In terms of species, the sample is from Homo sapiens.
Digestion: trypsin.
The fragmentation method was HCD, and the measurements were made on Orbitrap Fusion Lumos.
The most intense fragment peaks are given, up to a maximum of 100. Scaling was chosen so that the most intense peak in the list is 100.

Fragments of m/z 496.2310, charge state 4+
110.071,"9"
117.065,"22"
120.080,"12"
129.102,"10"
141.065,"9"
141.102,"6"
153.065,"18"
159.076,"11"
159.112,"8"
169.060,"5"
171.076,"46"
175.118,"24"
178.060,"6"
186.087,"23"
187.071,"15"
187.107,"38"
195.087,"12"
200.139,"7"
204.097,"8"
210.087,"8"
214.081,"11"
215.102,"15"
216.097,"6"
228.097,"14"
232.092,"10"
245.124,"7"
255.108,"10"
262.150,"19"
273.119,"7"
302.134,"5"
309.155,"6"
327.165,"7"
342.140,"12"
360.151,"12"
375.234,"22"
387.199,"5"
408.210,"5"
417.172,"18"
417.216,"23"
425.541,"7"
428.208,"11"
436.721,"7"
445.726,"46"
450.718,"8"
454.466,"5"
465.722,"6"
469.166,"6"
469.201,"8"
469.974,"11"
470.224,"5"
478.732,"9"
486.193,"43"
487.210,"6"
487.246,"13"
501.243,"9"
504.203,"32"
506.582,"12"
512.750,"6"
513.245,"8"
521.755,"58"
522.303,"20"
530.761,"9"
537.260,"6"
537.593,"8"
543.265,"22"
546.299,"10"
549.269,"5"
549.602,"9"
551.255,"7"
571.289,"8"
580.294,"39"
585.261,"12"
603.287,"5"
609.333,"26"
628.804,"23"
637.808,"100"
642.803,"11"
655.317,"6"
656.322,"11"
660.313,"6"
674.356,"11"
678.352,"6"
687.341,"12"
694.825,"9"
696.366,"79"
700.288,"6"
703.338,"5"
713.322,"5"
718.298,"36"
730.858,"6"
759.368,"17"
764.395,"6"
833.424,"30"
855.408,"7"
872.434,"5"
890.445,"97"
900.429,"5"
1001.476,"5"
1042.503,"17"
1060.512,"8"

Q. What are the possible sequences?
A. NSSQGSVDVSMGHSSFISR (secure)

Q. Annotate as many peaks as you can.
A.
m/z 110.071: immonium H
m/z 120.080: immonium F
m/z 175.118: y(1)
m/z 245.124: y(2)-NH3
m/z 255.108: SQG-H2O internal
m/z 262.150: y(2)
m/z 273.119: SQG internal
m/z 302.134: SVD internal
m/z 360.151: SSQG internal
m/z 375.234: y(3)
m/z 408.210: y(7)-H2O++
m/z 417.172: b(4)
m/z 417.216: y(7)++
m/z 436.721: y(8)-H2O++
m/z 445.726: y(8)++
m/z 522.303: y(4)
m/z 609.333: y(5)
m/z 678.352: y(6)-H2O
m/z 696.366: y(6)
m/z 833.424: y(7)
m/z 872.434: y(8)-H2O
m/z 890.445: y(8)

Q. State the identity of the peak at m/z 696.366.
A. The peak at m/z 696.366 is y(6): the last 6 residues (SSFISR), charge 1+.

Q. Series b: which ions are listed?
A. b4.

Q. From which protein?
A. Forkhead box protein K2 (FOXK2, Q01167), residues 59 to 77.